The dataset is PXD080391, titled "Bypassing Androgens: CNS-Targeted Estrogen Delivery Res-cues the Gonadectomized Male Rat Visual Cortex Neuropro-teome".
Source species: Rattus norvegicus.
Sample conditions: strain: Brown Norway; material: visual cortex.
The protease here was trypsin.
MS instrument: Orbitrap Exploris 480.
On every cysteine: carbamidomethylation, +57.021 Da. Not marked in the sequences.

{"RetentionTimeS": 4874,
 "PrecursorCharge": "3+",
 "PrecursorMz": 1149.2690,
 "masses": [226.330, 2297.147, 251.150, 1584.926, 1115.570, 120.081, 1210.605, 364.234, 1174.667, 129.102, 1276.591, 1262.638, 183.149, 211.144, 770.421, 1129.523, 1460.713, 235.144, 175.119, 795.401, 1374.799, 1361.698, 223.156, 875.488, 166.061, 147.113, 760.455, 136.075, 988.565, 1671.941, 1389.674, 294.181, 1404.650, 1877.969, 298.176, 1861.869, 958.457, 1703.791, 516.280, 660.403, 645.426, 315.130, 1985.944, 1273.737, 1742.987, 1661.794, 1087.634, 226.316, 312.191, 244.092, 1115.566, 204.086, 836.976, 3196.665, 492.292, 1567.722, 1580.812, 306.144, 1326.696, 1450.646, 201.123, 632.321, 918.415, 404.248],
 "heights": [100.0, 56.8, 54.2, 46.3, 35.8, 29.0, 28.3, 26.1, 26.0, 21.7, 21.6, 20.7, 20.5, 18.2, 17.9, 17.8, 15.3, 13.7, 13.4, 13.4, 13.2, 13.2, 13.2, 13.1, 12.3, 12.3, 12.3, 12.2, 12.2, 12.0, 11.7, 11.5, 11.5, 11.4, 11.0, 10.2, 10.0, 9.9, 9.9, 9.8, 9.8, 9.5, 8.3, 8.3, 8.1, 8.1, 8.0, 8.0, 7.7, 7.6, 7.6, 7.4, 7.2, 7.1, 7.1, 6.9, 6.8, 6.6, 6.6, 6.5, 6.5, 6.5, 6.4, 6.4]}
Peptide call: LHLQSTDYGNFLANEASPLTVSVIDDKLKEK (0.99)
Theoretical neutral mass: 3444.7777 Da
Precursor mass error: +2.2 ppm
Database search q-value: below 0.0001
Source protein: ATPase H+ transporting V0 subunit D1 (Atp6v0d1, F7FFW7)
Stretches of unproven order: L1-H2, S5-D7, G9-N10, N14-E15, P18-L19, K27-L28, K29-E30
Fragment annotation: imm F at 120.081, y1-H2O at 129.102, imm Y at 136.075, y1 at 147.113, PL-CO internal at 183.149, TV internal at 201.123, PL internal at 211.144, a2 at 223.156, NE internal at 244.092, b2 at 251.150, PLT-H2O internal at 294.181, SPL internal at 298.176, PLT internal at 312.191, ANE internal at 315.130, b3 at 364.234, y3 at 404.248, b4 at 492.292, y5 at 645.426, y6 at 760.455, b7 at 795.401, y7 at 875.488, b8 at 958.457, y8 at 988.565, y9 at 1087.634, b10 at 1129.523, y10 at 1174.667, y11 at 1273.737, b11 at 1276.591, y12 at 1374.799, b12 at 1389.674, b13 at 1460.713, y14 at 1584.926, y15 at 1671.941, b15 at 1703.791, y16 at 1742.987, b17 at 1861.869